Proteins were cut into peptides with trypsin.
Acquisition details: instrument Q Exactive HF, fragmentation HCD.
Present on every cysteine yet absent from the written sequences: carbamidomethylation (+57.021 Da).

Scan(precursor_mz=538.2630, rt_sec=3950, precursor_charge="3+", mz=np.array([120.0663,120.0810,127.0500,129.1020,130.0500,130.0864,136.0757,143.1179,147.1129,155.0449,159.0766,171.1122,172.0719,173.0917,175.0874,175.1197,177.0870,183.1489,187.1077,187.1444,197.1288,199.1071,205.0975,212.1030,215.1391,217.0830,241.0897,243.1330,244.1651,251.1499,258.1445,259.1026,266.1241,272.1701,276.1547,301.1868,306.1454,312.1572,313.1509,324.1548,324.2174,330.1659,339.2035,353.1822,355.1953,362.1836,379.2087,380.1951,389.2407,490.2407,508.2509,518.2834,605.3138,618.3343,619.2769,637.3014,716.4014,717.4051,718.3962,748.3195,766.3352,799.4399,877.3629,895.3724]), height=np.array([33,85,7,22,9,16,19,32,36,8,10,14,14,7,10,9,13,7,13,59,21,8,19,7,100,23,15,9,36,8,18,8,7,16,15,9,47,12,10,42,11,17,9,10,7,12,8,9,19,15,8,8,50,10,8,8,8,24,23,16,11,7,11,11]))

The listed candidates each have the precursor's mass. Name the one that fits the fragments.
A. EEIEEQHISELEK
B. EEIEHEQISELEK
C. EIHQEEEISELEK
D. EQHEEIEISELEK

Choice C (EIHQEEEISELEK). The b and y ion matches total 7 for A, 7 for B, 12 for C and 8 for D.

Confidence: very strong, 99%
Peak annotations: a2 215.1391, y5 605.3138, y1 147.1129, y6 718.3962, y1-18 129.1020, y3 389.2407, y2-18 258.1445, internal-EIS 330.1659, y1-17 130.0864, b6-18 748.3195, b4-18 490.2407, y2 276.1547, b3-18 362.1836, internal-EIS-18 312.1572, b7-18 877.3629, b7 895.3724, b6 766.3352, b2 243.1330, b3 380.1951, internal-IHQ 379.2087, b4 508.2509, b5-18 619.2769, b5 637.3014, y4 518.2834